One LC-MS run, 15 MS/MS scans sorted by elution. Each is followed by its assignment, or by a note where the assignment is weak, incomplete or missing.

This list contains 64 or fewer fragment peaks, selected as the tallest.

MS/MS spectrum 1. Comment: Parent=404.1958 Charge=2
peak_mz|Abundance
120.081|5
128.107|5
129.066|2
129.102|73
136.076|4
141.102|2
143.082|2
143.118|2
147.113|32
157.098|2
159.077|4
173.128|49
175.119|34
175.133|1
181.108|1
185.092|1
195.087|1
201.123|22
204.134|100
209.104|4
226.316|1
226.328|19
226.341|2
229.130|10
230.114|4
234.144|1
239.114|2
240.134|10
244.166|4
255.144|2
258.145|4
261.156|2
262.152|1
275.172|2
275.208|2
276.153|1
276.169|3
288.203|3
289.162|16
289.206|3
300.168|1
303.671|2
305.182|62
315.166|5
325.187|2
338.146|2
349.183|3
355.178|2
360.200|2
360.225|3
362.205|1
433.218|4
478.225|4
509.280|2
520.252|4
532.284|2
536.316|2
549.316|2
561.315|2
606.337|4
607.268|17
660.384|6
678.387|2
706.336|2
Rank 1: TVEESSR [near certain]
Mods: none
Calculated monoisotopic mass: 806.3770 Da
Share of listed intensity explained: 23%
Bond coverage: 6 of 6
Protein: MAGUK p55 subfamily member 2 (Mpp2, D3ZAA9)
Location: 501-507
Measured neutral mass: 806.377 Da
Fragment assignments: 173.13 = a2 | 175.12 = y1 | 201.12 = b2 | 262.15 = y2 | 349.18 = y3 | 478.23 = y4 | 607.27 = y5 | 706.34 = y6

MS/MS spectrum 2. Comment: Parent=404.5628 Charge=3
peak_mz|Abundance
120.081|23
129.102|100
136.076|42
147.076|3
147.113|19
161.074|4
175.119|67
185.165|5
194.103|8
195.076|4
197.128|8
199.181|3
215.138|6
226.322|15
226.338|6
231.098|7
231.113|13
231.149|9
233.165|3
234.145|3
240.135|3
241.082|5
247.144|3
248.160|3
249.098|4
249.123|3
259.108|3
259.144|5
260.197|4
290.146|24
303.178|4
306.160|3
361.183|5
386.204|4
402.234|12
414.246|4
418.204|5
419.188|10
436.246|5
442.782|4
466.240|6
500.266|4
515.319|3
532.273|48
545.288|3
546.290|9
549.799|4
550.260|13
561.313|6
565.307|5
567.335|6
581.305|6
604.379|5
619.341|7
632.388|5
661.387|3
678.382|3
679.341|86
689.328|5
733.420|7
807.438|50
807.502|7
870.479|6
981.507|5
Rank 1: LVEHESTKLR [very likely]
Mods: none
Calculated monoisotopic mass: 1210.6670 Da
Share of listed intensity explained: 14%
Bond coverage: 6 of 9
Protein: Protein bassoon (Bsn, O88778)
Location: 2944-2953
Measured neutral mass: 1210.667 Da
Fragment assignments: 175.12 = y1 | 185.17 = a2 | 240.14 = b4^2 | 500.27 = y8^2 | 549.80 = y9^2 | 604.38 = y5 | 733.42 = y6 | 870.48 = y7 | 981.51 = y8-H2O

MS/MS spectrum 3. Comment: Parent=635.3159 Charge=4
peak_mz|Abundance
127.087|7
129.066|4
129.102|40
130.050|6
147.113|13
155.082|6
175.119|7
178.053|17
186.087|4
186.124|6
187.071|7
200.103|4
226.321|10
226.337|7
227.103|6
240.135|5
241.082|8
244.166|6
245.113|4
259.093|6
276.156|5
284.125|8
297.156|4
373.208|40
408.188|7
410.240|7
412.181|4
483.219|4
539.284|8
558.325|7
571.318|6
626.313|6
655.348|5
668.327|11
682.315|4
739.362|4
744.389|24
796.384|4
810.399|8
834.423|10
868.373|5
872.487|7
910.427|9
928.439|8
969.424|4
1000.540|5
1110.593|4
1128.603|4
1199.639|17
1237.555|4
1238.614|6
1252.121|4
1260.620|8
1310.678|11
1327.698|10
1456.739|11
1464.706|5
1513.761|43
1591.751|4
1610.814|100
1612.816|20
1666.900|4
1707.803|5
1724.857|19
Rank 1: QGKLEEEGGPGEQAQQKGEGKPEK [near certain]
Mods: none
Calculated monoisotopic mass: 2537.2358 Da
Share of listed intensity explained: 75%
Bond coverage: 16 of 23
Protein: Transcription elongation factor A like 5 (Tceal5, M0RDJ7)
Location: 79-102
Measured neutral mass: 2537.234 Da
Fragment assignments: 127.09 = GP-CO internal | 129.10 = y1-H2O | 147.11 = y1 | 155.08 = GP internal | 186.09 = b2 | 186.12 = GK internal | 187.07 = EG internal | 200.10 = QA internal | 227.10 = PE internal | 241.08 = EE-H2O internal | 259.09 = EE internal | 276.16 = y2 | 284.13 = PGE internal | 297.16 = b3-NH3 | 373.21 = y3 | 410.24 = b4-NH3 | 412.18 = PGEQ internal | 483.22 = PGEQA internal | 539.28 = b5-NH3 | 558.33 = y5 | 655.35 = y12-H2O^2 | 668.33 = b6-NH3 | 744.39 = y7 | 796.38 = b7-H2O | 834.42 = y16^2 | 872.49 = y8 | 910.43 = b9-H2O | 928.44 = b9 | 1000.54 = y9 | 1110.59 = y10-H2O | 1128.60 = y10 | 1199.64 = y11 | 1310.68 = y12-NH3 | 1327.70 = y12 | 1456.74 = y13 | 1513.76 = y14 | 1610.81 = y15 | 1724.86 = y17

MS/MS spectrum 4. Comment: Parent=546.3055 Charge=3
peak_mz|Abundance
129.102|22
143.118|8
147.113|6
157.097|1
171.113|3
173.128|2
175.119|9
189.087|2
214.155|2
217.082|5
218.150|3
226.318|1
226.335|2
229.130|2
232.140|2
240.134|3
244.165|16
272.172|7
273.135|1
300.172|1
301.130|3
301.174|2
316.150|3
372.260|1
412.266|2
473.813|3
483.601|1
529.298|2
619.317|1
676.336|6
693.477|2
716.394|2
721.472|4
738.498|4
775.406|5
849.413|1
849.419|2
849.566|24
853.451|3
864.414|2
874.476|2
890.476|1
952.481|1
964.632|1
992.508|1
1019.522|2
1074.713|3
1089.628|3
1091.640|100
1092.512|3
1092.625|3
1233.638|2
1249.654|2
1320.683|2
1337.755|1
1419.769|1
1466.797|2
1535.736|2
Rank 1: AVEKVEKHVNDAVAK [very likely]
Mods: none
Calculated monoisotopic mass: 1635.8944 Da
Share of listed intensity explained: 18%
Bond coverage: 8 of 14
Protein: Succinate-semialdehyde dehydrogenase, mitochondrial (Aldh5a1, P51650)
Location: 376-390
Measured neutral mass: 1635.895 Da
Fragment assignments: 129.10 = y1-H2O | 143.12 = a2 | 147.11 = y1 | 171.11 = b2 | 218.15 = y2 | 716.39 = y7 | 853.45 = y8 | 1249.65 = b11 | 1320.68 = b12 | 1337.76 = y12 | 1419.77 = b13 | 1466.80 = y13

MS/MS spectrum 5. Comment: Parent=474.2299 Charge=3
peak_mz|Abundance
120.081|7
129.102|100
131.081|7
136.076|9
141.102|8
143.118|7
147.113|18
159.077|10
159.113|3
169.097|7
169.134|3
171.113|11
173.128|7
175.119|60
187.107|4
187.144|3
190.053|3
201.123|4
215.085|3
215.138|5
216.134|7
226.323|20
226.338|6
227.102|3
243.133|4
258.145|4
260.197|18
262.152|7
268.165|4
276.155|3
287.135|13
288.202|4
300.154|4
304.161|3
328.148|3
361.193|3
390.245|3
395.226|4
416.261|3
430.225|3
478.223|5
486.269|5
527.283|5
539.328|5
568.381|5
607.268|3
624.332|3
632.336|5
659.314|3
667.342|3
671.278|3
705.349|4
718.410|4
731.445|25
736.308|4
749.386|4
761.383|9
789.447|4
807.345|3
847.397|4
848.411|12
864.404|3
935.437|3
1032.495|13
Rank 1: KMTGVPAEETDSR [near certain]
Mods: none
Calculated monoisotopic mass: 1419.6664 Da
Share of listed intensity explained: 16%
Bond coverage: 7 of 12
Protein: Oxidation resistance protein 1 (Oxr1, Q4V8B0)
Location: 296-308
Measured neutral mass: 1419.668 Da
Fragment assignments: 175.12 = y1 | 262.15 = y2 | 361.19 = b3 | 478.22 = y4 | 607.27 = y5 | 736.31 = y6 | 807.35 = y7
Looks chimeric with: VSETDIQR (2+), giving 187.11 = b2 | 416.26 = y3 | 632.34 = y5 | 761.38 = y6 | 848.41 = y7

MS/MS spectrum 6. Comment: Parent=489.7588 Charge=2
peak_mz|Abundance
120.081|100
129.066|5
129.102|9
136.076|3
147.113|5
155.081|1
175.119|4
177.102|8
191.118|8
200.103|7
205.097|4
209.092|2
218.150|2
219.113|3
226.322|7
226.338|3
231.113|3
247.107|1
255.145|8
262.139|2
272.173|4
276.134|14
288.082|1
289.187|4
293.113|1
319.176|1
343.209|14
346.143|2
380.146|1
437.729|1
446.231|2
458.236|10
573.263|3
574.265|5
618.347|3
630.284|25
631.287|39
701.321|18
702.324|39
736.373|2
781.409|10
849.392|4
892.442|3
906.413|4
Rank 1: NKMDVMIK [very likely]
Mods: none
Calculated monoisotopic mass: 977.5038 Da
Share of listed intensity explained: 8%
Bond coverage: 2 of 7
Measured neutral mass: 977.503 Da
Fragment assignments: 129.10 = y1-H2O | 147.11 = y1 | 701.32 = b6-H2O | 736.37 = y6

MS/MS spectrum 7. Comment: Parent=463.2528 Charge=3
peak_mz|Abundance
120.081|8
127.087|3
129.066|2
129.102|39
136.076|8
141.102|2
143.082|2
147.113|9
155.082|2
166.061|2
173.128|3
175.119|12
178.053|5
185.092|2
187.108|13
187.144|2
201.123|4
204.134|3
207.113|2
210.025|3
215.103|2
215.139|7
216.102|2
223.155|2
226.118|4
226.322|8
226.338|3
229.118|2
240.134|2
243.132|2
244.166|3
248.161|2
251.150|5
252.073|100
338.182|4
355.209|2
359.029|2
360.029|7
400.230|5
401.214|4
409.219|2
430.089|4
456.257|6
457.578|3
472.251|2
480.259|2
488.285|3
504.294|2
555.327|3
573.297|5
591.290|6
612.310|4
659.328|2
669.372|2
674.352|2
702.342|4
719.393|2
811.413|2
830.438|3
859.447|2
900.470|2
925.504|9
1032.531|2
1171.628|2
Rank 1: ELITTKETAPER [very likely]
Mods: none
Calculated monoisotopic mass: 1386.7355 Da
Share of listed intensity explained: 12%
Bond coverage: 8 of 11
Protein: Microtubule-associated protein 2 (Map2, P15146)
Location: 1006-1017
Measured neutral mass: 1386.737 Da
Fragment assignments: 175.12 = y1 | 215.14 = a2 | 243.13 = b2 | 401.21 = y3 | 457.58 = prec-NH3^3 | 472.25 = y4 | 573.30 = y5 | 702.34 = y6 | 830.44 = y7 | 1032.53 = y9

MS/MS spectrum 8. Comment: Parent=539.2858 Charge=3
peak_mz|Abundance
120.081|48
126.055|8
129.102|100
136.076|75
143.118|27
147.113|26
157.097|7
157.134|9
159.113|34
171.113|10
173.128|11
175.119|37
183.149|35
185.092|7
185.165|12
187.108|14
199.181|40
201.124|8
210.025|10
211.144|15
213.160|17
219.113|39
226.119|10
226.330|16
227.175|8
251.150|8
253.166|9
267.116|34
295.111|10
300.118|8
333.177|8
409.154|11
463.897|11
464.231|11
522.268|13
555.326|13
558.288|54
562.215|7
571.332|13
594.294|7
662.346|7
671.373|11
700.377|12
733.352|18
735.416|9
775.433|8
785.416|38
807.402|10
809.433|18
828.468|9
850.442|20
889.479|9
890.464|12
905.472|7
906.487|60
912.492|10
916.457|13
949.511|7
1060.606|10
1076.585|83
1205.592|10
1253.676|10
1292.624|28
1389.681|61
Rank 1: LLPSDFDKEGNRPK [near certain]
Mods: none
Calculated monoisotopic mass: 1614.8366 Da
Share of listed intensity explained: 29%
Bond coverage: 7 of 13
Protein: SH3 domain-containing kinase-binding protein 1 (Sh3kbp1, Q925Q9)
Location: 369-382
Measured neutral mass: 1614.836 Da
Fragment assignments: 120.08 = immonium F | 129.10 = y1-H2O | 147.11 = y1 | 199.18 = a2 | 227.18 = b2 | 463.90 = y12^3 | 464.23 = y12^3 iso1 | 571.33 = y5 | 594.29 = y10-H2O^2 | 700.38 = y6 | 828.47 = y7 | 1205.59 = y10 | 1292.62 = y11 | 1389.68 = y12

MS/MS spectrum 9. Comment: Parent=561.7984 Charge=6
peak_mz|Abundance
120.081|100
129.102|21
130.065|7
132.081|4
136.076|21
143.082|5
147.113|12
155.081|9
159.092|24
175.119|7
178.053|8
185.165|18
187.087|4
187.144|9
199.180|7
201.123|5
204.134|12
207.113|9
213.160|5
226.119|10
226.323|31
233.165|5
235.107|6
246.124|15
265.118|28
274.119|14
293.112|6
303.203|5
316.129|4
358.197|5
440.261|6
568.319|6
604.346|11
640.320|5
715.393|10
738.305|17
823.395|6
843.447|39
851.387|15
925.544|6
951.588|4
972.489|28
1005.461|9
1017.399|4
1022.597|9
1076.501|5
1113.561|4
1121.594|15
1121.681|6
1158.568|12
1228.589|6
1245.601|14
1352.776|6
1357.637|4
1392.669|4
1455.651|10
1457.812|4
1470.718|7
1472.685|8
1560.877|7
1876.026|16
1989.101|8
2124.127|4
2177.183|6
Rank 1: AADHVEDLPGALSTLSDLHAHKLRVDPVNFK [very likely]
Mods: none
Calculated monoisotopic mass: 3364.7528 Da
Share of listed intensity explained: 35%
Bond coverage: 12 of 30
Measured neutral mass: 3364.747 Da
Fragment assignments: 120.08 = immonium F | 129.10 = y1-H2O | 143.08 = b2 | 147.11 = y1 | 226.12 = PGA internal | 604.35 = y5 | 738.31 = b7 | 823.40 = a8 | 851.39 = b8 | 1005.46 = b10 | 1076.50 = b11 | 1352.78 = y11 | 1560.88 = y13 | 1876.03 = y16 | 1989.10 = y17 | 2177.18 = y19
Looks chimeric with: EYFSWEGAFQHVGK (3+), giving 204.13 = y2 | 293.11 = b2 | 303.20 = y3 | 440.26 = y4 | 568.32 = y5 | 715.39 = y6 | 843.45 = y8 | 972.49 = y9 | 1158.57 = y10 | 1245.60 = y11 | 1392.67 = y12

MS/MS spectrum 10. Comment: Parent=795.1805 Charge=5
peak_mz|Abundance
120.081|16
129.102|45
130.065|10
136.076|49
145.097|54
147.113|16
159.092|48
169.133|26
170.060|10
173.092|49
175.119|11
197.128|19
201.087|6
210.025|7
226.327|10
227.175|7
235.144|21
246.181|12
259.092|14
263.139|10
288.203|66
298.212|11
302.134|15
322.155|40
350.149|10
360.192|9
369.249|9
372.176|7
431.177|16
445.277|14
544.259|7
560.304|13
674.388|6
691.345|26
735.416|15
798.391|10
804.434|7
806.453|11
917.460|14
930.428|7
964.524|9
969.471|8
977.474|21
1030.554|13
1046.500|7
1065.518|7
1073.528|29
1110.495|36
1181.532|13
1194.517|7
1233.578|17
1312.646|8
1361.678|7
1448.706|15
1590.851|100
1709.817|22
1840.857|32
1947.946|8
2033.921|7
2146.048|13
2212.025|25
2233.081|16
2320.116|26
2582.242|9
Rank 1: WYNGTDNKNTPVYVSSPTWENHNGVFSAAGFKDIR [very likely]
Mods: none
Calculated monoisotopic mass: 3970.8663 Da
Share of listed intensity explained: 32%
Bond coverage: 12 of 34
Protein: Aspartate aminotransferase, cytoplasmic (Got1, P13221)
Location: 123-157
Measured neutral mass: 3970.866 Da
Fragment assignments: 120.08 = immonium F | 136.08 = immonium Y | 159.09 = immonium W | 175.12 = y1 | 288.20 = y2 | 322.16 = a2 | 350.15 = b2 | 360.19 = PVY internal | 735.42 = y6 | 806.45 = y7 | 964.52 = y9 | 1073.53 = y19^2 | 1194.52 = b10 | 1947.95 = y17 | 2146.05 = y19 | 2233.08 = y20 | 2320.12 = y21 | 2582.24 = y23

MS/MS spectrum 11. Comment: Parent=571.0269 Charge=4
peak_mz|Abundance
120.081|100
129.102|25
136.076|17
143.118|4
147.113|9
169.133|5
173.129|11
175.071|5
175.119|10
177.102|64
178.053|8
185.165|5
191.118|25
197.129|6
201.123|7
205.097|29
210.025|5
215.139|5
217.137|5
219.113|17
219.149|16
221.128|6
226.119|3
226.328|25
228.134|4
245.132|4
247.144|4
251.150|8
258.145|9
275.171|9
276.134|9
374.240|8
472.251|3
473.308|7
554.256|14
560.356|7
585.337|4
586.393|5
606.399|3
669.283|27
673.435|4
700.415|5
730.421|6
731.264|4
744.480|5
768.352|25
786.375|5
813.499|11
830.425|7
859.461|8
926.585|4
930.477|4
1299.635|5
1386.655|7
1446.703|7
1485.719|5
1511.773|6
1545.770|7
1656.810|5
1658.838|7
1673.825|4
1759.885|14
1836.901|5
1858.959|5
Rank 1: DSELYQVFHAC[Carbamidomethyl]RDFGAIPR [very likely]
Mods: carbamidomethylation on C11
Calculated monoisotopic mass: 2280.0746 Da
Share of listed intensity explained: 23%
Bond coverage: 6 of 18
Protein: Dihydropyrimidinase-related protein 5 (Dpysl5, Q9JHU0)
Location: 171-189
Measured neutral mass: 2280.078 Da
Fragment assignments: 120.08 = immonium F | 136.08 = immonium Y | 175.07 = a2 | 175.12 = y1 | 1299.64 = y11 | 1446.70 = y12 | 1545.77 = y13 | 1656.81 = y14-NH3 | 1673.83 = y14 | 1836.90 = y15
Looks chimeric with: GFAFVTFDDHDTVDKIVVQK (4+), giving 147.11 = y1 | 205.10 = b2 | 275.17 = y2 | 276.13 = b3 | 374.24 = y3 | 473.31 = y4 | 586.39 = y5 | 1511.77 = y13 | 1658.84 = y14 | 1759.89 = y15 | 1858.96 = y16

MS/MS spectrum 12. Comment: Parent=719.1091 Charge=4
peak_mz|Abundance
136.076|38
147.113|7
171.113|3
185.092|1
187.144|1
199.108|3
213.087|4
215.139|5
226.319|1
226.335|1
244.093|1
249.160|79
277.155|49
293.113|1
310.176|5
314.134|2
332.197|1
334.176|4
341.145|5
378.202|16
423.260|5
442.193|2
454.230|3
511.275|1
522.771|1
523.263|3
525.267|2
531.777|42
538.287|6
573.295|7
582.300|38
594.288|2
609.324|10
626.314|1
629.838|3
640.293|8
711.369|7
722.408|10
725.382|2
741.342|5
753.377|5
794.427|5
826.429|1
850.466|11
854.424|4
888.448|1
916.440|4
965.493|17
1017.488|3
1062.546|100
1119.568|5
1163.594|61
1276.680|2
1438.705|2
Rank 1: TDKLDEALEDYKSILETDPSVHQAR [toss-up]
Measured neutral mass: 2872.407 Da
Fragment assignments: 136.08 = immonium Y | 511.28 = y4 | 573.30 = b5 | 794.43 = y7

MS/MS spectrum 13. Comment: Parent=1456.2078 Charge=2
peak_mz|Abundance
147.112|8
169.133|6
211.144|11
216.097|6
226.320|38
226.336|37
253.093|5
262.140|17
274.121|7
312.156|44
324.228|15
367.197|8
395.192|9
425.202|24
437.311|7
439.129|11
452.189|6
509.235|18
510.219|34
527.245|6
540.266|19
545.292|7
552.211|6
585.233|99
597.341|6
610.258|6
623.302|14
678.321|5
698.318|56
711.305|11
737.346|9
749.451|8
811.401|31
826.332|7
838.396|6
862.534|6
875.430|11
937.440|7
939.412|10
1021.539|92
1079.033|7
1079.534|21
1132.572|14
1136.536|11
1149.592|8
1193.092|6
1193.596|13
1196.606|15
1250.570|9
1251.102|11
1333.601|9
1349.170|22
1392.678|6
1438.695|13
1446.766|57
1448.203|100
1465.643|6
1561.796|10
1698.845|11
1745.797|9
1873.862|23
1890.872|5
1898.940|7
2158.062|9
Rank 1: QSPVDIDTGTAQHDPSLQPLLIC[Carbamidomethyl]YDK [near certain]
Mods: carbamidomethylation on C23
Calculated monoisotopic mass: 2910.4069 Da
Share of listed intensity explained: 67%
Bond coverage: 15 of 25
Protein: Carbonic anhydrase 2 (Ca2, P27139)
Location: 28-53
Measured neutral mass: 2910.401 Da
Fragment assignments: 147.11 = y1 | 211.14 = PL internal | 216.10 = b2 | 253.09 = HD internal | 262.14 = y2 | 274.12 = IC[Carbamidomethyl] internal | 312.16 = PVD internal | 324.23 = PLL internal | 395.19 = b4-NH3 | 425.20 = y3 | 437.31 = PLLI internal | 439.13 = C[Carbamidomethyl]YD internal | 452.19 = AQHD internal | 509.24 = b5-H2O | 510.22 = b5-NH3 | 527.25 = b5 | 540.27 = PVDID internal | 552.21 = IC[Carbamidomethyl]YD internal | 585.23 = y4 | 597.34 = PLLIC[Carbamidomethyl] internal | 623.30 = b6-NH3 | 698.32 = y5 | 737.35 = b7-H2O | 811.40 = y6 | 838.40 = b8-H2O | 937.44 = b18-NH3^2 | 1021.54 = y8 | 1079.03 = y19^2 | 1132.57 = y9-NH3 | 1136.54 = y20^2 | 1149.59 = y9 | 1193.09 = y21^2 | 1193.60 = y21^2 iso1 | 1333.60 = b13-NH3 | 1446.77 = y12 | 1465.64 = b14 | 1561.80 = y13 | 1698.85 = y14 | 1745.80 = b17-NH3 | 1873.86 = b18-NH3 | 1890.87 = b18

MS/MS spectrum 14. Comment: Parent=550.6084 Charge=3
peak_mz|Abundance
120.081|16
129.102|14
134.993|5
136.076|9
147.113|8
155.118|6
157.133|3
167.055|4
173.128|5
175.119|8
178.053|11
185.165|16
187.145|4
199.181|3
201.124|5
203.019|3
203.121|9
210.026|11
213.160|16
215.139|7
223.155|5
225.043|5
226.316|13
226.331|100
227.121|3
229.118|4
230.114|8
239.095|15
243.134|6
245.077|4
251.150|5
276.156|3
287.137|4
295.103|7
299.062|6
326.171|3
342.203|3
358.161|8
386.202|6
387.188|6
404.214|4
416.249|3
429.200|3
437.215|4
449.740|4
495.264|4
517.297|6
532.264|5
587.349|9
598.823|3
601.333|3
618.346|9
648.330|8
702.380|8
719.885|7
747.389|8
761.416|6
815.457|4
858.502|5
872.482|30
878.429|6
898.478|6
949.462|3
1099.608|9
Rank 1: VMLDELAMETLQEK [very likely]
Mods: none
Calculated monoisotopic mass: 1648.8052 Da
Share of listed intensity explained: 15%
Bond coverage: 8 of 13
Protein: GRIP1-associated protein 1 (Gripap1, Q9JHZ4)
Location: 427-440
Measured neutral mass: 1648.803 Da
Fragment assignments: 129.10 = y1-H2O | 147.11 = y1 | 203.12 = a2 | 276.16 = y2 | 386.20 = y3-H2O | 387.19 = y3-NH3 | 404.21 = y3 | 517.30 = y4 | 618.35 = y5 | 747.39 = y6 | 878.43 = y7 | 949.46 = y8

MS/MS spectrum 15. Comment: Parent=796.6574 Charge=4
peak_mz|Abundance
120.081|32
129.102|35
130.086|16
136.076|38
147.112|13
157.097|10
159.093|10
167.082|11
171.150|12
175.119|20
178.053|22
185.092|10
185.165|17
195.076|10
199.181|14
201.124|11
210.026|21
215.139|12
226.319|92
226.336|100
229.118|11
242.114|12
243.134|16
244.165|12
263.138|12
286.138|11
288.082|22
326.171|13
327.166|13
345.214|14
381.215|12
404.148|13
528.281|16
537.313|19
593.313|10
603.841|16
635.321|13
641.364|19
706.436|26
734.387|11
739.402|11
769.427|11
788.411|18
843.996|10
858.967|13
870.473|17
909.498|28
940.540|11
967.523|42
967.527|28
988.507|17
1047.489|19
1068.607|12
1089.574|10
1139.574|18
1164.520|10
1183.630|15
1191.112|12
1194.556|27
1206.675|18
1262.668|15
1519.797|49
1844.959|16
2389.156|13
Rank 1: VVEKDNDVLLHWAPVEEAGDPTQIFFSK [very likely]
Mods: none
Calculated monoisotopic mass: 3182.5924 Da
Share of listed intensity explained: 31%
Bond coverage: 11 of 27
Protein: TBC1 domain family member 17 (Tbc1d17, A6JAS9)
Location: 37-64
Measured neutral mass: 3182.600 Da
Fragment assignments: 120.08 = immonium F | 129.10 = y1-H2O | 130.09 = y1-NH3 | 147.11 = y1 | 159.09 = immonium W | 171.15 = a2 | 326.17 = PVE internal | 327.17 = PTQ internal | 381.22 = y3 | 528.28 = y4 | 641.36 = y5 | 734.39 = PTQIFF internal | 769.43 = y6 | 870.47 = y7 | 967.52 = y8 | 1139.57 = y10 | 1183.63 = y21-H2O^2 | 1262.67 = b11 | 1519.80 = b13 | 1844.96 = b16

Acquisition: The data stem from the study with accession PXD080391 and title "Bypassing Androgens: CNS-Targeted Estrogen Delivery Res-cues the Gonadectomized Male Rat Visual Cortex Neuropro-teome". The origin of the sample is Rattus norvegicus. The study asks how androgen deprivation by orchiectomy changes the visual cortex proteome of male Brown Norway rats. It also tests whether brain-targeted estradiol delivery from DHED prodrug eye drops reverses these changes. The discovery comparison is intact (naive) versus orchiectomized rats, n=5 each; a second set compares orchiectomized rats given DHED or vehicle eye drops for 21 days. Experimental condition: strain: Brown Norway; material: visual cortex. Enzyme used for proteolysis: trypsin. The spectra were recorded on Orbitrap Exploris 480.